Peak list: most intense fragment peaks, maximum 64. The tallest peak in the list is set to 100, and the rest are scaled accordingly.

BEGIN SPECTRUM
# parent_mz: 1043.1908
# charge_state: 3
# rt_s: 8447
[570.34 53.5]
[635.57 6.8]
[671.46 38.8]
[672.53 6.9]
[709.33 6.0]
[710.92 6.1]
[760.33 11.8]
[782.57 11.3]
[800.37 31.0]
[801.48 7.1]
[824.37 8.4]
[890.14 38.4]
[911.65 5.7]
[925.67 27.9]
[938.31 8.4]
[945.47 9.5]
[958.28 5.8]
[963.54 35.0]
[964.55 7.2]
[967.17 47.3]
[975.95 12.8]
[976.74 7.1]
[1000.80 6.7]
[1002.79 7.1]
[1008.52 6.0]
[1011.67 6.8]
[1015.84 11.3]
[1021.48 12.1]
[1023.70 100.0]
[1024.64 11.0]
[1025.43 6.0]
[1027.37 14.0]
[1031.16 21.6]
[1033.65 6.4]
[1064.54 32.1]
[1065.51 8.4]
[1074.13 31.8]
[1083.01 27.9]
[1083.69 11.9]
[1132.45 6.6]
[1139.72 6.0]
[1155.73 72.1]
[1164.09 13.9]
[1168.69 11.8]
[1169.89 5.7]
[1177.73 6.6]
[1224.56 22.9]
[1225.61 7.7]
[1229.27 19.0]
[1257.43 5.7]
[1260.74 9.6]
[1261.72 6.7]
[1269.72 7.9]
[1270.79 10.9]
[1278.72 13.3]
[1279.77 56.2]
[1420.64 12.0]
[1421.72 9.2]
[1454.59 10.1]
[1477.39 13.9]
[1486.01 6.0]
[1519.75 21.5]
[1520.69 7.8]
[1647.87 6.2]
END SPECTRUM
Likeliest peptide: [TMT6plex]-YNQPFEDTPVVQMATLTYETPQGLR
Estimated probability: 99%
Not ruled out: -
Modifications: a TMT 6/10/11-plex tag on the N-terminus | Elemental formula: C137[13C]4H216N33[15N]O44S | Calculated mass: 3126.5535 Da | Precursor mass error: -0.9 ppm | Intensity explained: 75% | Species: Homo sapiens
Peak labels: y5 570.34, y6 671.46, y6 13C 672.53, y7 800.37, y7 13C 801.48, b12++ 824.37, b13++ 890.14, b14++ 925.67, y8-H2O 945.47, y8 963.54, y8 13C 964.55, b15-H2O++ 967.17, b15++ 975.95, b6 1008.52, b16-H2O++ 1023.70, y9 1064.54, y9 13C 1065.51, b17-H2O++ 1074.13, b17++ 1083.01, b18-H2O++ 1155.73, y10 1177.73, b8 1224.56, b8 13C 1225.61, b19++ 1229.27, y11-H2O 1260.74, b20-H2O++ 1270.79, y11 1278.72, b20++ 1279.77, b10 or b23++ 1420.64, b24++ 1477.39, b11 1519.75, b11 13C 1520.69, b12 1647.87

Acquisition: Material from Homo sapiens was analysed. The sample was digested using trypsin. MS instrument: Orbitrap Fusion Lumos | fragmentation: CID. Expect fragment mass errors of up to 0.5 m/z.